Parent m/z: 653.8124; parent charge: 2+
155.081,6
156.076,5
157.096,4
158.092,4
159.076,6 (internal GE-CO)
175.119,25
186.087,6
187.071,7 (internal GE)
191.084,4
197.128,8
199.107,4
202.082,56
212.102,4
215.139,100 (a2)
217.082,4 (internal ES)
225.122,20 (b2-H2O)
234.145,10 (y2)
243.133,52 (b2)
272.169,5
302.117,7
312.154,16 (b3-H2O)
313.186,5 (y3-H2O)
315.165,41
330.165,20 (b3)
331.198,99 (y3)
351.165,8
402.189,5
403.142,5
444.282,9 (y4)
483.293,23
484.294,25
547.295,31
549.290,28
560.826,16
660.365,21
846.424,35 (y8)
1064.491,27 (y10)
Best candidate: LESMGETDIPSK, probability 0.99
Modifications: none
Chemical formula: C54H91N13O22S
Monoisotopic mass: 1305.6122 Da
Matched intensity: 54%
Bonds covered: 6 of 11
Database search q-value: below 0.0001
Stretches of unproven order: L1-E2, G5-D8, S11-K12

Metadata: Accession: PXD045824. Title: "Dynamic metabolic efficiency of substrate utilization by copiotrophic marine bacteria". The study's record names Alteromonas macleodii and Ruegeria pomeroyi DSS-3. Experimental condition: strain: DSS-3; material: cells; medium: acetate. Digestion: trypsin. Spectrometer: Orbitrap Fusion.